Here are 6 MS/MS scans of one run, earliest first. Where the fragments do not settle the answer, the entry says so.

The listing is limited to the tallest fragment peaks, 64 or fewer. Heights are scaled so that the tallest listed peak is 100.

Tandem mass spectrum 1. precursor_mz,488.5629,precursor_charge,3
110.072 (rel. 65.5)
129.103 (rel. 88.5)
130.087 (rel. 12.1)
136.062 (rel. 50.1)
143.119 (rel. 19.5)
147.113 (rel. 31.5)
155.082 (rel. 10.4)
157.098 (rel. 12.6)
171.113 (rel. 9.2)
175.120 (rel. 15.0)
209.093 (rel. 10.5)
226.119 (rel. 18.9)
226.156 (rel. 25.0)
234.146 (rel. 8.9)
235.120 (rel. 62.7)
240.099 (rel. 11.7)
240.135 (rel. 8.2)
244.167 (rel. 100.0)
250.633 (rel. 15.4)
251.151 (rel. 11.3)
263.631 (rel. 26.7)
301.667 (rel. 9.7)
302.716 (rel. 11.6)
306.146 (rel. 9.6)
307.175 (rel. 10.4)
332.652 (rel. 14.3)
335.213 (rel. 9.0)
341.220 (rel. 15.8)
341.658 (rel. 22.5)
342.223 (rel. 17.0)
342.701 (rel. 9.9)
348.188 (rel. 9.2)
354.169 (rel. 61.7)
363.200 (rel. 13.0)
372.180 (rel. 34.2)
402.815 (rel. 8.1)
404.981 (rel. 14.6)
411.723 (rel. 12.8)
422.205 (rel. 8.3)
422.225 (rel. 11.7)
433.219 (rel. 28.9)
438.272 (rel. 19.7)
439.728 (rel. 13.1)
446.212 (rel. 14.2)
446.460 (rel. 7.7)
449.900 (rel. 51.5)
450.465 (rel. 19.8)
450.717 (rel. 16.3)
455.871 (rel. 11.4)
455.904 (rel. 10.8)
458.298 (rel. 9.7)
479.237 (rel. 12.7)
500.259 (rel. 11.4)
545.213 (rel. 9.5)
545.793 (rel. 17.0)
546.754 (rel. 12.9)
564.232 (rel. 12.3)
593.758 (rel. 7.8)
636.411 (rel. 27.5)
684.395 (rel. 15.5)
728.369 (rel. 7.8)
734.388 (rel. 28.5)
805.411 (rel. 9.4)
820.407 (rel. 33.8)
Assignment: HPHPGSS(+79.97)PETLPK (medium, 65%); else HPHPGS(+79.97)SPETLPK (very low, 35%)
Protein: Coiled-coil domain-containing protein 85A (CCDC85A, Q96PX6); Residues: 295-307
Assigned peaks, taking the likeliest candidate: 147.11 (y1) | 244.17 (y2) | 458.30 (y4) | 684.40 (y6) | 342.70 (y6(2+)) | 546.75 (y10(2+)) | 235.12 (b2) | 372.18 (b3) | 263.63 (b5(2+)) | 129.10 (y1-H2O) | 130.09 (y1-NH3) | 226.16 (y2-H2O) | 354.17 (b3-H2O) | 341.66 (b7-H3PO4(2+)) | 545.21 (b10-H2O(2+)) | 455.90 (precursor-H3PO4(3+)) | 110.07 (immonium H)

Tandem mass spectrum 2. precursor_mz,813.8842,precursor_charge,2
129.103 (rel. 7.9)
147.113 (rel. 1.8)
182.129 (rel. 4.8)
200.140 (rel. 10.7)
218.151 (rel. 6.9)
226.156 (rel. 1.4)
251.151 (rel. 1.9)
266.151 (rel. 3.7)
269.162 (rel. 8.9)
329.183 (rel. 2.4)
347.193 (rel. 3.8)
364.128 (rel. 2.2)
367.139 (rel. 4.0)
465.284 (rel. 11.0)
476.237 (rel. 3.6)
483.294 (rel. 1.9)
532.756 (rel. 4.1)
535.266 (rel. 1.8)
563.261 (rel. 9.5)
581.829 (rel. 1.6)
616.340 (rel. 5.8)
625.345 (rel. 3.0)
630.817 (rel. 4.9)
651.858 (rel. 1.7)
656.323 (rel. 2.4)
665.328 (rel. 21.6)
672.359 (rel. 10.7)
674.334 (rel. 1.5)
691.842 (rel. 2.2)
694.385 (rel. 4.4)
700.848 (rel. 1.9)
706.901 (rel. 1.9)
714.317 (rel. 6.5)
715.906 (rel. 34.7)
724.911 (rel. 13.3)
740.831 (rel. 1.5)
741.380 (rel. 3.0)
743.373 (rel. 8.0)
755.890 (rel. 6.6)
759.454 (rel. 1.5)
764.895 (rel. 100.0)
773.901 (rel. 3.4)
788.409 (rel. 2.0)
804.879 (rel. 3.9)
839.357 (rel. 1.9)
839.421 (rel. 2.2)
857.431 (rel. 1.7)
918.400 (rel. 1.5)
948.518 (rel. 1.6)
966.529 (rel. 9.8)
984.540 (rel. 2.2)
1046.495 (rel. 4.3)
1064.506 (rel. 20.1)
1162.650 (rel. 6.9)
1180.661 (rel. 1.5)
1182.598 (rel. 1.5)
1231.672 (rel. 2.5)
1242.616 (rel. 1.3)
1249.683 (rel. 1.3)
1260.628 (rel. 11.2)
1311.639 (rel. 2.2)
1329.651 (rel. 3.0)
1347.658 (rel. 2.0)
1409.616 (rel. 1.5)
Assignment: AKS(+79.97)PVPKS(+79.97)PVEEAK (high, 99%)
Calculated monoisotopic mass: 1625.7467 Da; Backbone bonds with an ion: 9 of 13; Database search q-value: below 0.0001; Protein: Neurofilament medium polypeptide (NEFM, P07197); Residues: 678-691
Assigned peaks: 147.11 (y1) | 218.15 (y2) | 347.19 (y3) | 476.24 (y4) | 672.36 (y6) | 839.36 (y7) | 1064.51 (y9) | 532.76 (y9(2+)) | 1260.63 (y11) | 630.82 (y11(2+)) | 714.32 (y12(2+)) | 200.14 (b2) | 367.14 (b3) | 563.26 (b5) | 788.41 (b7) | 1409.62 (b12) | 740.83 (b13(2+)) | 129.10 (y1-H2O) | 329.18 (y3-H2O) | 741.38 (y7-H3PO4) | 966.53 (y9-H3PO4) | 1046.50 (y9-H2O) | 1162.65 (y11-H3PO4) | 1242.62 (y11-H2O) | 581.83 (y11-H3PO4(2+)) | 1329.65 (y12-H3PO4) | 665.33 (y12-H3PO4(2+)) | 182.13 (b2-H2O) | 269.16 (b3-H3PO4) | 465.28 (b5-H3PO4) | 857.43 (b8-H3PO4) | 1182.60 (b11-H3PO4) | 1311.64 (b12-H3PO4) | 656.32 (b12-H3PO4(2+)) | 691.84 (b13-H3PO4(2+)) | 535.27 (a5) | 764.90 (precursor-H3PO4(2+)) | 804.88 (precursor-H2O(2+)) | 226.16 (internal-PK) | 364.13 (internal-S(+79.97)PV)

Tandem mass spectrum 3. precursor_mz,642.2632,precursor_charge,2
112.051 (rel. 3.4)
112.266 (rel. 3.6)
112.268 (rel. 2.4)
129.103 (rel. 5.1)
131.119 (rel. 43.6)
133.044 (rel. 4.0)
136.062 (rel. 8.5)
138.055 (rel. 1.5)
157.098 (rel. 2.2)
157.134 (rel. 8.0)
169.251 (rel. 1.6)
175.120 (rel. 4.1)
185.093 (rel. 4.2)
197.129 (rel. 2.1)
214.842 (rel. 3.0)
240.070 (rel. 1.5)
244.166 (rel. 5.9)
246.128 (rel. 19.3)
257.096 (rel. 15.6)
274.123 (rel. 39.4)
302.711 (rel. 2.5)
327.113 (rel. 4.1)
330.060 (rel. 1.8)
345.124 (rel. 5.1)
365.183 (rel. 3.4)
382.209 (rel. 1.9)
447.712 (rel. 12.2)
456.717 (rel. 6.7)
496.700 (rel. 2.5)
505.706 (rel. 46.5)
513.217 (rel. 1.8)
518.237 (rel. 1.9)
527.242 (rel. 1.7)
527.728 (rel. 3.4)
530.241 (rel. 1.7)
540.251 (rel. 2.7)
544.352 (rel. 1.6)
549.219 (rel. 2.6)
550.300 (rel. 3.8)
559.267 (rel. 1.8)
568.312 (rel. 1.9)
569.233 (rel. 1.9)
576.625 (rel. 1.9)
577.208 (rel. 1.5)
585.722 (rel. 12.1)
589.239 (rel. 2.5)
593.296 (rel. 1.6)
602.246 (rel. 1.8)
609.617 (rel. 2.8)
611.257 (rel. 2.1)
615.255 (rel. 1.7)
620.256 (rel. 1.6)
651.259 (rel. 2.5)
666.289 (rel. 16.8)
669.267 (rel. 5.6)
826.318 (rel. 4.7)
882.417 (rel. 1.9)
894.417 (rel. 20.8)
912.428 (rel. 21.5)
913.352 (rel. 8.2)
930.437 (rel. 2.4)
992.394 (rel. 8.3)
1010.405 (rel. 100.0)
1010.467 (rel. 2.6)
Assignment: LC(+57.02)PSC(+57.02)PASS(+79.97)PK (fairly high, 85%); else LC(+57.02)PSC(+57.02)PAS(+79.97)SPK (very low, 10%)
Calculated monoisotopic mass: 1282.5087 Da; Backbone bonds with an ion: 7 of 10; Protein: Insulin receptor substrate 2 (IRS2, Q9Y4H2); Residues: 612-622
Assigned peaks, taking the likeliest candidate: 244.17 (y2) | 569.23 (y5) | 666.29 (y6) | 826.32 (y7) | 913.35 (y8) | 1010.41 (y9) | 505.71 (y9(2+)) | 585.72 (y10(2+)) | 274.12 (b2) | 129.10 (y1-H2O) | 568.31 (y6-H3PO4) | 912.43 (y9-H3PO4) | 992.39 (y9-H2O) | 456.72 (y9-H3PO4(2+)) | 496.70 (y9-H2O(2+)) | 577.21 (y10-NH3(2+)) | 246.13 (a2) | 157.10 (internal-PS-CO) | 185.09 (internal-PS) | 327.11 (internal-C(+57.02)PS-H2O) | 345.12 (internal-C(+57.02)PS) | 513.22 (internal-PSC(+57.02)PA) | 133.04 (immonium C(cam))

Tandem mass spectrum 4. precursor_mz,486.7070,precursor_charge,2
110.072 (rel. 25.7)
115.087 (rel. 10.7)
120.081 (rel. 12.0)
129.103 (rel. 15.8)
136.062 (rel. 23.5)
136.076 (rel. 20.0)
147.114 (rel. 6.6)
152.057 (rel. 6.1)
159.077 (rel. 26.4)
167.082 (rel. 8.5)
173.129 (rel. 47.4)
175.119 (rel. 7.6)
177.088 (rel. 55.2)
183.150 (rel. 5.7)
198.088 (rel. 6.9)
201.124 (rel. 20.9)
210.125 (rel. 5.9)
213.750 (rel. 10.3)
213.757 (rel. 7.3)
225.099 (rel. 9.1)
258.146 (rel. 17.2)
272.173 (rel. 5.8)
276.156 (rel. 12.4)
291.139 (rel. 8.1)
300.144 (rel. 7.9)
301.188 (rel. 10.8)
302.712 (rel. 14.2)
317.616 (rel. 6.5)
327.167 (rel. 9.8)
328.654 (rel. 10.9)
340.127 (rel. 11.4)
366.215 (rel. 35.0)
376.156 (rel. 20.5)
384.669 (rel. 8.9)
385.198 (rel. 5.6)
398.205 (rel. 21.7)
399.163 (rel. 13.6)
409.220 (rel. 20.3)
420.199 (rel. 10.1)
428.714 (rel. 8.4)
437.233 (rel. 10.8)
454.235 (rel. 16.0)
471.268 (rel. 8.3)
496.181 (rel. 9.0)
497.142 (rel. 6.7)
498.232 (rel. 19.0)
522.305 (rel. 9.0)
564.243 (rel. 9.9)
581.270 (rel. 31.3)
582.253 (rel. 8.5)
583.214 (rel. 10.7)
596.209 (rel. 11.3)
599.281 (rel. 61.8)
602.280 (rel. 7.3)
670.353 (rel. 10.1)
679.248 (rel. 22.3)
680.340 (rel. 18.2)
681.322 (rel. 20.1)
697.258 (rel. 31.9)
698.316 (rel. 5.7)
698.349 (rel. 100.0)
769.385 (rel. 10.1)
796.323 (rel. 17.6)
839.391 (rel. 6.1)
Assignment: SLS(+79.97)QSNVAS (fairly high, 90%); else S(+79.97)LSQSNVAS (very low, 5%)
Calculated monoisotopic mass: 971.3961 Da; Backbone bonds with an ion: 5 of 8; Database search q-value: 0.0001; Protein: Adenylate cyclase type 2 (ADCY2, Q08462); Residues: 1083-1091
Assigned peaks, taking the likeliest candidate: 177.09 (y2) | 276.16 (y3) | 201.12 (b2) | 496.18 (b4) | 583.21 (b5) | 697.26 (b6) | 796.32 (b7) | 159.08 (y2-H2O) | 258.15 (y3-H2O) | 398.21 (b4-H3PO4) | 599.28 (b6-H3PO4) | 679.25 (b6-H2O) | 698.35 (b7-H3PO4) | 769.39 (b8-H3PO4) | 173.13 (a2) | 340.13 (a3) | 497.14 (internal-S(+79.97)QSN)

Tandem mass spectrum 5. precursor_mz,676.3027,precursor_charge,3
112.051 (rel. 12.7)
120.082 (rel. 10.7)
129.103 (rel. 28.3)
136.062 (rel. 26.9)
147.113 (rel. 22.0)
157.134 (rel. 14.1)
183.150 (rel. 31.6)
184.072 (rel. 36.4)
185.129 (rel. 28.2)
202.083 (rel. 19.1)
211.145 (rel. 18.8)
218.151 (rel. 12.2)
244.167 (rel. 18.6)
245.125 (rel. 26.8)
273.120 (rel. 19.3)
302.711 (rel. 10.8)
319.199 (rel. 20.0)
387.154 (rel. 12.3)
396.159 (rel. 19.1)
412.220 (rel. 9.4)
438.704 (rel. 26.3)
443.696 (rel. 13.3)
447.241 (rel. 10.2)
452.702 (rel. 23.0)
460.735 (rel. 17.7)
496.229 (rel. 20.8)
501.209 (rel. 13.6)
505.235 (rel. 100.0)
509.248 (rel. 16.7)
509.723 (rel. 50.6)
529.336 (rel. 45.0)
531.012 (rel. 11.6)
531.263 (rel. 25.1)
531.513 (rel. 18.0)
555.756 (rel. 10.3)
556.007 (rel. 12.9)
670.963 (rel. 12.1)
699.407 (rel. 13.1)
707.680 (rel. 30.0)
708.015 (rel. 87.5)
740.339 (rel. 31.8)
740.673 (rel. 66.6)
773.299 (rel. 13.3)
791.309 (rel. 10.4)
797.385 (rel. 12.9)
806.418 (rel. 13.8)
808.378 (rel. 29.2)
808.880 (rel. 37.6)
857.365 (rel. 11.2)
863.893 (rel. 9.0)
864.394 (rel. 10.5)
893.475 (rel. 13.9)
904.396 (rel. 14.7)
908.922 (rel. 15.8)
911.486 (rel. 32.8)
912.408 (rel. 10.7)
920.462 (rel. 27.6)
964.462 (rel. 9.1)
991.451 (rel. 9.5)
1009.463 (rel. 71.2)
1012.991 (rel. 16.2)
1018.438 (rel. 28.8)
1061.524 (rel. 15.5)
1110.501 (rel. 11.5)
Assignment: KSHSS(+79.97)PSLNPDTS(+79.97)PITAK (low, 55%); else KS(+79.97)HSSPSLNPDTS(+79.97)PITAK (very low, 15%); else KSHS(+79.97)SPSLNPDTS(+79.97)PITAK (very low, 15%); else KSHSS(+79.97)PSLNPDT(+79.97)SPITAK (very low, 5%)
Protein: PH and SEC7 domain-containing protein 3 (PSD3, Q9NYI0); Residues: 1008-1025
Assigned peaks, taking the likeliest candidate: 147.11 (y1) | 218.15 (y2) | 319.20 (y3) | 529.34 (y5) | 797.39 (y7) | 912.41 (y8) | 1009.46 (y9) | 505.24 (y9(2+)) | 791.31 (b7) | 396.16 (b7(2+)) | 904.40 (b8) | 452.70 (b8(2+)) | 1018.44 (b9) | 509.72 (b9(2+)) | 129.10 (y1-H2O) | 699.41 (y7-H3PO4) | 911.49 (y9-H3PO4) | 991.45 (y9-H2O) | 496.23 (y9-H2O(2+)) | 509.25 (b5-H3PO4) | 773.30 (b7-H2O) | 387.15 (b7-H2O(2+)) | 806.42 (b8-H3PO4) | 443.70 (b8-H2O(2+)) | 920.46 (b9-H3PO4) | 460.74 (b9-H3PO4(2+)) | 501.21 (b9-NH3(2+)) | 183.15 (internal-PI-CO) | 211.15 (internal-PI) | 412.22 (internal-PSLN)

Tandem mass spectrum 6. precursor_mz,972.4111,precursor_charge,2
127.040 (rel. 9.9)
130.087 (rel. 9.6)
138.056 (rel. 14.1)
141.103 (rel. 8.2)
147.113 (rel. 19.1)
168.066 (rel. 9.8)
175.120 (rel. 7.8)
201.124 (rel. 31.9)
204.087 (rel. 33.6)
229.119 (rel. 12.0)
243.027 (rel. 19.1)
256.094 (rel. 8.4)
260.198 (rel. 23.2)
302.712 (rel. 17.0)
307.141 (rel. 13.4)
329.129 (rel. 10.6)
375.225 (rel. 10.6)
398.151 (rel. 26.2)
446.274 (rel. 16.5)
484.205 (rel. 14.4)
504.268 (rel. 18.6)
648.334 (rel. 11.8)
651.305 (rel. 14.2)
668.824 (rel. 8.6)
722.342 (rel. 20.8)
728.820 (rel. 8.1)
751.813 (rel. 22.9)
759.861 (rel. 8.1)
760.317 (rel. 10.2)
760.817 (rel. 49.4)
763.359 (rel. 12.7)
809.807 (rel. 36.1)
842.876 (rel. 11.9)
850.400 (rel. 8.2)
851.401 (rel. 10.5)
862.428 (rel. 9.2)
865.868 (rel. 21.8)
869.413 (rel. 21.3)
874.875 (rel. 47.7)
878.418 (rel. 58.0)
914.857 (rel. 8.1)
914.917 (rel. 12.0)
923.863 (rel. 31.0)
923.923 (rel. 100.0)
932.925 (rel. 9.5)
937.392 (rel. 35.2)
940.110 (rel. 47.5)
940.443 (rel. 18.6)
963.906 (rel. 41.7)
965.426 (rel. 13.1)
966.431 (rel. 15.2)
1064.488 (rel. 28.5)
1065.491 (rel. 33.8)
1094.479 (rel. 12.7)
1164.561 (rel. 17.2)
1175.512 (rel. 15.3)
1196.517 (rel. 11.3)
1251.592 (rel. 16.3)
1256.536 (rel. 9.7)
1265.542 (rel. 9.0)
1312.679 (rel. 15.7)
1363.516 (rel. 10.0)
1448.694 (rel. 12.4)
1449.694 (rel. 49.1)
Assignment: APC(+57.02)S(+79.97)PTSVSDVDSDALSR (fairly high, 90%)
Calculated monoisotopic mass: 1942.7980 Da; Backbone bonds with an ion: 8 of 17; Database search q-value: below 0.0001; Protein: Kinase non-catalytic C-lobe domain-containing protein 1 (KNDC1, Q76NI1); Residues: 1010-1027
Assigned peaks: 175.12 (y1) | 446.27 (y4) | 648.33 (y6) | 763.36 (y7) | 862.43 (y8) | 1064.49 (y10) | 1448.69 (y14) | 329.13 (b3) | 398.15 (b4-H3PO4) | 141.10 (a2) | 1065.49 (y10 iso1)

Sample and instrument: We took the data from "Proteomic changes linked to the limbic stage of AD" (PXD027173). Source species: Homo sapiens. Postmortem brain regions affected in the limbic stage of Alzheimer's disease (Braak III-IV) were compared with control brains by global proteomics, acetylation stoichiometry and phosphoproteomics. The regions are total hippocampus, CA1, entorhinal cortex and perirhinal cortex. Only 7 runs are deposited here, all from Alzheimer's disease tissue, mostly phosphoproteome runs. The sample: material: brain tissue, perirhinal cortex; clinical group: Alzheimer's disease (Braak stage III-IV); extract: Fe(III)-IMAC phosphopeptide enrichment. Digested with trypsin. Instrument and fragmentation method: Q Exactive HF, HCD.